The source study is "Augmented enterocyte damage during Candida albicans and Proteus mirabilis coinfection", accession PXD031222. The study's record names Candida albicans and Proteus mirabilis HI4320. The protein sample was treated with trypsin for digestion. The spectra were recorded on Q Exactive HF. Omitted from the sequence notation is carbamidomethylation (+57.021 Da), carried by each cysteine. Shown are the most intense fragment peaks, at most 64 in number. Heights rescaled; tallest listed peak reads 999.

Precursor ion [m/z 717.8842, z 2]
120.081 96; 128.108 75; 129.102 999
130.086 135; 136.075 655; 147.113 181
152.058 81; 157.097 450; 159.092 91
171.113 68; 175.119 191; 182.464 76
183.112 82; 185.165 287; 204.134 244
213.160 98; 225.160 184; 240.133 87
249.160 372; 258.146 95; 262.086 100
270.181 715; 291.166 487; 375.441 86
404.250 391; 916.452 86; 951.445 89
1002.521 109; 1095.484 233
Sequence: GVLVTM(ox)NNSVISGK (prob. 90%)
PTMs: oxidation on M6; Elemental formula: C60H107N17O21S; Theoretical neutral mass: 1433.7548 Da; Precursor mass error: -0.7 ppm; Share of listed intensity explained: 64%; Neutral mass: 1433.754 Da; Order taken from the database: G1-V2, V4-V10
Marked peaks: y1 (147.11) | y2 (204.13) | y3 (291.17) | y4 (404.25) | b2 (157.10) | b3 (270.18) | y1-NH3 (130.09) | y10-CH4SO (1002.52) | a2 (129.10) | int. VL-CO (185.17) | int. VL (213.16) | int. ISG-H2O (240.13) | int. ISG (258.15) | int. M(ox)N (262.09)